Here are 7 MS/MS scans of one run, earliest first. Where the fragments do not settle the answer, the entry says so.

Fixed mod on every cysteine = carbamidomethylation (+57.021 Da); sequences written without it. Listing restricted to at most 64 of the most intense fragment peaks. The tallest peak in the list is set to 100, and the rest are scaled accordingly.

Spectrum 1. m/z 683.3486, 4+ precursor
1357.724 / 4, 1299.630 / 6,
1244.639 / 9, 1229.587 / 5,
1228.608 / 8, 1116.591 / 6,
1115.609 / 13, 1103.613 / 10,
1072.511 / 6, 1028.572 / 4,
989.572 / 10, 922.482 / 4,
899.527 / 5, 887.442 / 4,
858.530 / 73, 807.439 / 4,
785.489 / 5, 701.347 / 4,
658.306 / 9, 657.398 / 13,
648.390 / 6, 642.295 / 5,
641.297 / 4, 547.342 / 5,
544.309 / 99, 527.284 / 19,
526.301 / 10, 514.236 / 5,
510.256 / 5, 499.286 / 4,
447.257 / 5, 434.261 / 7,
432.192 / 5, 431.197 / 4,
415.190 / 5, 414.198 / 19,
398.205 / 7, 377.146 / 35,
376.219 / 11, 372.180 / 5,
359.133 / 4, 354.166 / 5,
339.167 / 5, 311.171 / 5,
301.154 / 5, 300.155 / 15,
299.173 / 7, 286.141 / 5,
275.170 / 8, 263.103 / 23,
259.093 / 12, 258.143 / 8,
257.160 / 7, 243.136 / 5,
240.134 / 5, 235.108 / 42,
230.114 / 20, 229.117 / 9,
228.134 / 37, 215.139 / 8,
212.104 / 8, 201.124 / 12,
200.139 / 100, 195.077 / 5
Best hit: NIADLMTQAGVEELESENKIPATQK selected as M+1
Reliability: fairly confident, 90%
Runners-up: -
Mods: none; From protein: Heat shock factor-binding protein 1 (HSBP1, O75506)
Interpreted peaks:
* 200.139 = a2
* 201.124 = int(DL-CO)
* 212.104 = int(TQ-H2O)
* 215.139 = int(EL-CO)
* 228.134 = b2
* 229.117 = int(DL)
* 230.114 = int(TQ)
* 243.136 = int(EL)
* 257.160 = y2-H2O
* 258.143 = y2-NH3
* 259.093 = int(EE)
* 275.170 = y2
* 286.141 = int(GVE)
* 299.173 = b3
* 300.155 = int(IAD)
* 354.166 = int(EEL-H2O)
* 372.180 = int(EEL)
* 376.219 = y3
* 398.205 = int(PATQ)
* 414.198 = b4
* 431.197 = int(ADLM)
* 432.192 = int(MTQA)
* 447.257 = y4
* 499.286 = a5
* 510.256 = b5-NH3
* 526.301 = y5-H2O
* 527.284 = b5
* 544.309 = y5
* 641.297 = b6-NH3
* 642.295 = b6-NH3 M+1
* 657.398 = y6
* 785.489 = y7
* 887.442 = b8
* 899.527 = y8
* 1028.572 = y9
* 1115.609 = y10
* 1244.639 = y11
* 1357.724 = y12

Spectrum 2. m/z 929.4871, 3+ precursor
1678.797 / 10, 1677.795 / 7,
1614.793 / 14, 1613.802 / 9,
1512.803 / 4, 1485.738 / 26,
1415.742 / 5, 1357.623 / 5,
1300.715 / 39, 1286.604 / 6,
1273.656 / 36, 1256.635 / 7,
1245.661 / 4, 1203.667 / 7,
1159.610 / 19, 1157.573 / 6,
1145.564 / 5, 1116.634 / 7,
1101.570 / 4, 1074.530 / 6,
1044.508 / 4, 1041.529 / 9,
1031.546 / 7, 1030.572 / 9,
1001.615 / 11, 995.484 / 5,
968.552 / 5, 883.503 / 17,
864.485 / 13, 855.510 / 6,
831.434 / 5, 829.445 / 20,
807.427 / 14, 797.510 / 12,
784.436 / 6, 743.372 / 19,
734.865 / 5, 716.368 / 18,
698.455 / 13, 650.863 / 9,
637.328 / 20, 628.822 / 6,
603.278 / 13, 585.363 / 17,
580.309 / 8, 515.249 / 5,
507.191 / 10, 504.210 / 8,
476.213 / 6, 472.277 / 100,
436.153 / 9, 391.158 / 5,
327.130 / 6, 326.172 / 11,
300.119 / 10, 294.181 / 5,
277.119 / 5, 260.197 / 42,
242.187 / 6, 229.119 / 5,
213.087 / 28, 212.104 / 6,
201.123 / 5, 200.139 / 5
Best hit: KAEADRIVFENPDPSDGFVLIPDLK selected as M+1
Reliability: fairly confident, 90%
Runners-up: -
Mods: none; From protein: m7GpppX diphosphatase (DCPS, Q96C86)
Interpreted peaks:
* 200.139 = b2
* 201.123 = int(DL-CO)
* 212.104 = int(NP)
* 213.087 = int(PD)
* 229.119 = int(DL)
* 242.187 = y2-H2O
* 260.197 = y2
* 277.119 = int(FE)
* 300.119 = int(DPS)
* 326.172 = int(IPD)
* 327.130 = int(NPD)
* 472.277 = y4
* 504.210 = int(PSDGF)
* 515.249 = b5
* 580.309 = b10^2
* 585.363 = y5
* 603.278 = int(PSDGFV)
* 628.822 = b11-NH3^2
* 637.328 = b11^2
* 650.863 = y12^2
* 698.455 = y6
* 734.865 = b13-NH3^2
* 743.372 = b13^2
* 784.436 = b7
* 797.510 = y7
* 855.510 = a8
* 883.503 = b8
* 1001.615 = y9
* 1030.572 = b9
* 1044.508 = b19^2
* 1116.634 = y10
* 1159.610 = b10
* 1203.667 = y11
* 1245.661 = a11
* 1256.635 = b11-NH3
* 1273.656 = b11
* 1300.715 = y12
* 1415.742 = y13
* 1485.738 = b13
* 1512.803 = y14

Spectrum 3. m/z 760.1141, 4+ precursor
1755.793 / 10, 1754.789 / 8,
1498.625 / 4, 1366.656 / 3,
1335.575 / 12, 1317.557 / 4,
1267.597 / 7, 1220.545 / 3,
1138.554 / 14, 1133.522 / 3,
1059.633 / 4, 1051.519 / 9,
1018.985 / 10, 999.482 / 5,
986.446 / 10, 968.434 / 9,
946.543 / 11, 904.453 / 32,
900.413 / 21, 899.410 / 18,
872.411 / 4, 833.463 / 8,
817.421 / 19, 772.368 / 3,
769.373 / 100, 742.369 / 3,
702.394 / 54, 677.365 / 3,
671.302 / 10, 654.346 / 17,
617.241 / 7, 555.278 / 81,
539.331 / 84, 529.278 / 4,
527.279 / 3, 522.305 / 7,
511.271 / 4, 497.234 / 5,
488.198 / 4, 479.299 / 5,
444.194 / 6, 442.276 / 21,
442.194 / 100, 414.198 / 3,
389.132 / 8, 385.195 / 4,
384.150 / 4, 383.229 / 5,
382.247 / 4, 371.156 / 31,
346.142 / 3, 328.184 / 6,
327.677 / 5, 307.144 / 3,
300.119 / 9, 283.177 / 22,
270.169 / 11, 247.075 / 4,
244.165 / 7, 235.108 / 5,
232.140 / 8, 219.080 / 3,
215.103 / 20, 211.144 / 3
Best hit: [Acetyl]-SGDAAIVDMVPGKPMCVESFSDYPPLGR
Reliability: fairly confident, 85%
Runners-up: something unlisted (doubtful, 15%)
Mods: acetylation on the N-terminus; Precursor error: +8.0 ppm
Interpreted peaks:
* 232.140 = y2
* 270.169 = y5^2
* 283.177 = int(PGK)
* 328.184 = int(IVD)
* 346.142 = int(VDM)
* 382.247 = int(VPGK)
* 389.132 = int(PMC)
* 442.276 = y4
* 488.198 = int(PMCV)
* 511.271 = int(PGKPM)
* 522.305 = y5-NH3
* 539.331 = y5
* 617.241 = int(PMCVE)
* 671.302 = int(PGKPMC)
* 702.394 = y6
* 817.421 = y7
* 904.453 = y8
* 1018.985 = y18^2
* 1051.519 = y9
* 1138.554 = y10
* 1267.597 = y11
* 1366.656 = y12
* 1754.789 = y15
* 1755.793 = y15 M+1

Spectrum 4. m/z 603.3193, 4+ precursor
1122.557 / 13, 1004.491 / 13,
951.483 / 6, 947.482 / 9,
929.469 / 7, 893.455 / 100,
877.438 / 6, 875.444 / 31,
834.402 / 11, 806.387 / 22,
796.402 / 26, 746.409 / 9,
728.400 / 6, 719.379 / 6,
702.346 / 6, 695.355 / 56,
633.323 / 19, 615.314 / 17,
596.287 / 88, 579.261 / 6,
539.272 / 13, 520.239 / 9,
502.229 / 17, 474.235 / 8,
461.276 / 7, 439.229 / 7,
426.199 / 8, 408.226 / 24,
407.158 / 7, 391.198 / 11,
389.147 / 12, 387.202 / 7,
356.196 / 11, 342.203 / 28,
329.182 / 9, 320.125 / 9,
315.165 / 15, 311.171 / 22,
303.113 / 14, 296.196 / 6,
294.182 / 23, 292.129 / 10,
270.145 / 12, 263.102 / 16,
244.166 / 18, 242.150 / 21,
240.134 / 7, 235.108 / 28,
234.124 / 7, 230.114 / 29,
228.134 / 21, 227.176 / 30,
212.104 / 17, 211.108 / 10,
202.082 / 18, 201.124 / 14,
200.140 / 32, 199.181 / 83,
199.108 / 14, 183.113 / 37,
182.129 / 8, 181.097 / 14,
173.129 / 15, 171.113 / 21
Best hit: LLDFGSLSNLQVTQPTVGMNFK selected as M+1
Reliability: fairly confident, 90%
Runners-up: -
Mods: none; From protein: Small ribosomal subunit protein eS17 (RPS17, P08708)
Interpreted peaks:
* 171.113 = int(PT-CO)
* 173.129 = int(SL-CO)
* 181.097 = int(PT-H2O)
* 183.113 = int(SL-H2O)
* 199.108 = int(PT)
* 199.181 = a2
* 200.140 = int(NL-CO)
* 201.124 = int(SL)
* 202.082 = int(SN)
* 212.104 = int(TQ-H2O)
* 227.176 = b2
* 228.134 = int(NL)
* 230.114 = int(TQ)
* 235.108 = int(DF-CO)
* 242.150 = int(LQ)
* 263.102 = int(DF)
* 292.129 = int(FGS)
* 294.182 = y2
* 303.113 = int(GMN)
* 311.171 = int(QVT-H2O)
* 315.165 = int(LSN)
* 320.125 = int(DFG)
* 329.182 = int(QVT)
* 342.203 = b3
* 356.196 = int(NLQ)
* 391.198 = y3-NH3
* 407.158 = int(DFGS)
* 408.226 = y3
* 579.261 = y5-NH3
* 596.287 = y5
* 615.314 = b6-H2O
* 633.323 = b6
* 695.355 = y6
* 728.400 = b7-H2O
* 746.409 = b7
* 796.402 = y7
* 875.444 = y8-H2O
* 893.455 = y8
* 929.469 = b9-H2O
* 947.482 = b9
* 1004.491 = y9-NH3
* 1122.557 = y10

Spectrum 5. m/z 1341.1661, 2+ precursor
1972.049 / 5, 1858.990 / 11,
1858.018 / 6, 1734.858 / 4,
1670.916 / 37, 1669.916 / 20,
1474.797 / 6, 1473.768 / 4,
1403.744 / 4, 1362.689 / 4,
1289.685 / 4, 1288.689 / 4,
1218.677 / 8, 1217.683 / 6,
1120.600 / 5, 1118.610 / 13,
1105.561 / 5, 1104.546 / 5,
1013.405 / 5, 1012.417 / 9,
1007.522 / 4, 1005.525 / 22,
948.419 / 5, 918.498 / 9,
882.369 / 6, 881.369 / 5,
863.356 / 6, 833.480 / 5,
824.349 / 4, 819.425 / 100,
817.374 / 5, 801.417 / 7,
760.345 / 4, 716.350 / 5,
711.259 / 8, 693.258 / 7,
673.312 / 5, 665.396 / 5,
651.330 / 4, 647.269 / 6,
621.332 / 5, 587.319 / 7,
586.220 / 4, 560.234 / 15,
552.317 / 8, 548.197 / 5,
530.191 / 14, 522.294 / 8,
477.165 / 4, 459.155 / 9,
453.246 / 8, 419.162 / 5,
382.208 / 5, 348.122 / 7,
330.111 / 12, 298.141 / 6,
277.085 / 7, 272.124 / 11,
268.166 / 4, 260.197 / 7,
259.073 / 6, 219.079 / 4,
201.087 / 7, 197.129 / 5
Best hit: EM[Oxidation]AEAYLGMPVANAVISVPAEFDLK
Reliability: confident, 99%
Runners-up: -
Mods: oxidation on M2; Precursor error: +1.8 ppm; From protein: Heat shock 70 kDa protein 13 (HSPA13, P48723)
Interpreted peaks:
* 197.129 = int(PV)
* 201.087 = int(AE)
* 219.079 = int(M[Oxidation]A)
* 259.073 = b2-H2O
* 260.197 = y2
* 268.166 = int(PVA)
* 272.124 = int(AEA)
* 277.085 = b2
* 298.141 = int(PAE)
* 330.111 = b3-H2O
* 348.122 = b3
* 382.208 = int(PVAN)
* 419.162 = int(M[Oxidation]AEA)
* 453.246 = int(PVANA)
* 459.155 = b4-H2O
* 477.165 = b4
* 522.294 = y4
* 530.191 = b5-H2O
* 548.197 = b5
* 552.317 = int(PVANAV)
* 560.234 = int(PAEFD)
* 647.269 = b6-CH4SO
* 651.330 = y5
* 693.258 = b6-H2O
* 711.259 = b6
* 801.417 = y7-H2O
* 817.374 = b8-CH4SO
* 819.425 = y7
* 824.349 = b7
* 863.356 = b8-H2O
* 881.369 = b8
* 882.369 = b8 M+1
* 918.498 = y8
* 948.419 = b9-CH4SO
* 1005.525 = y9
* 1012.417 = b9
* 1118.610 = y10
* 1217.683 = y11
* 1218.677 = y11 M+1
* 1669.916 = y16
* 1670.916 = y16 M+1

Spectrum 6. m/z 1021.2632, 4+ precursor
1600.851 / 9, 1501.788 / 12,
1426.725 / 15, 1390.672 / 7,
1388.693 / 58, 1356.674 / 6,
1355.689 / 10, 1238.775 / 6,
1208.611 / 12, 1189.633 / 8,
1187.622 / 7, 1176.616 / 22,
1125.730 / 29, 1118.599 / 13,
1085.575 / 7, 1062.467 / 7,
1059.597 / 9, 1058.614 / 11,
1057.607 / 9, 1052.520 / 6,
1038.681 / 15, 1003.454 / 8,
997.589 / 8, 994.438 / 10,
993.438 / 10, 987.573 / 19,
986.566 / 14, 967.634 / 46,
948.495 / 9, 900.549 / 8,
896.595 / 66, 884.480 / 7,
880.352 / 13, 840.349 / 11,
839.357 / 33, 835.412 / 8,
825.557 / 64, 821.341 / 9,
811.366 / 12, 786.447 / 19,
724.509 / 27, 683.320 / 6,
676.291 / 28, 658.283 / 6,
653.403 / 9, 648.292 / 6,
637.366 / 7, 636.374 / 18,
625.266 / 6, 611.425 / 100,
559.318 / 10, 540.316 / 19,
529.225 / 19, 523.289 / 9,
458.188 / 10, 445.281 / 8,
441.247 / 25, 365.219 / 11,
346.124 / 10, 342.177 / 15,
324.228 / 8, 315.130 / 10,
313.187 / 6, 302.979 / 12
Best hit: DVGGEAFYPLLEDDQSNLPHSNSNNELSAAATLPLIIR selected as M+1
Reliability: fairly confident, 85%
Runners-up: something unlisted (doubtful, 15%)
Mods: none; From protein: TBC domain-containing protein kinase-like protein (TBCK, Q8TEA7)
Interpreted peaks:
* 315.130 = int(GGEA)
* 324.228 = int(PLL)
* 458.188 = b5
* 529.225 = b6
* 611.425 = y5
* 658.283 = b7-H2O
* 676.291 = b7
* 724.509 = y6
* 811.366 = a8
* 821.341 = b8-H2O
* 825.557 = y7
* 839.357 = b8
* 896.595 = y8
* 967.634 = y9
* 1038.681 = y10
* 1208.611 = y33^3
* 1238.775 = y12

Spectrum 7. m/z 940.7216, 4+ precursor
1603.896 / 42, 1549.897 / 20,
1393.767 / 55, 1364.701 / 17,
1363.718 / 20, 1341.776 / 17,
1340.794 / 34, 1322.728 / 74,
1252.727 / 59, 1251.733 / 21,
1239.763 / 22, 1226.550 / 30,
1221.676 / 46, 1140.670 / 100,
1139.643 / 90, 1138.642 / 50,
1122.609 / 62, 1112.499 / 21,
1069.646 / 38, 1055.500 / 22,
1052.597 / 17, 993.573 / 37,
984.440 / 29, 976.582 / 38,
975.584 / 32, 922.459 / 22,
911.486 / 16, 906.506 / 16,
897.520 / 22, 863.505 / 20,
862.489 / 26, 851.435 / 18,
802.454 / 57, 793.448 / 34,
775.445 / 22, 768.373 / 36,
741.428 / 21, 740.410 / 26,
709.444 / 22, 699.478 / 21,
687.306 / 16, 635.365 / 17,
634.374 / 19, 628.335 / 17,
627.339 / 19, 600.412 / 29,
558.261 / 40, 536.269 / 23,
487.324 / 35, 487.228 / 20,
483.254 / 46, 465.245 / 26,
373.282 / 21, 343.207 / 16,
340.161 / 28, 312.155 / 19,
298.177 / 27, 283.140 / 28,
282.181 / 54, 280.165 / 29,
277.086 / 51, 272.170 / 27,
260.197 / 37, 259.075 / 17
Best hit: APISNPGMSEAGNFGGNSFMPAN[Deamidated]GLTVAQNQVLNLIK
Reliability: leaning, 70%
Runners-up: APISNPGMSEAGNFGGNSFMPANGLTVAQNQVLNLIK selected as M+1 (doubtful, 15%); something unlisted (doubtful, 15%)
From protein: Replication protein A 32 kDa subunit (RPA2, P15927)
Interpreted peaks for the leading candidate:
* 260.197 = y2
* 280.165 = int(PIS-H2O)
* 282.181 = b3
* 298.177 = int(PIS)
* 373.282 = y3
* 465.245 = b5-H2O
* 483.254 = b5
* 487.324 = y4
* 600.412 = y5
* 699.478 = y6
* 768.373 = b8
* 897.520 = y17^2
* 984.440 = b10
* 1052.597 = y9-NH3
* 1055.500 = b11
* 1069.646 = y9
* 1112.499 = b12
* 1140.670 = y10
* 1226.550 = b13
* 1239.763 = y11
* 1340.794 = y12
Likely also present: LTDPSLLYLEVSTLVSK/2 at m/z 939.53, with b6 627.339, y6 634.374, y8 862.489, y10 1138.642

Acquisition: The sample under study is from Homo sapiens. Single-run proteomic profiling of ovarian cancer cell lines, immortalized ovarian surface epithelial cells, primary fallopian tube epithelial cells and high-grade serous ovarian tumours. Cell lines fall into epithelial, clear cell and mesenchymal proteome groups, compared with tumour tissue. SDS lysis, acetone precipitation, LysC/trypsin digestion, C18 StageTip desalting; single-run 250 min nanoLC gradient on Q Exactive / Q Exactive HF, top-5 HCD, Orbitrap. Conditions of this sample: material: cell line; strain: OVCAR5. Proteolytic enzyme: trypsin. These are HCD spectra.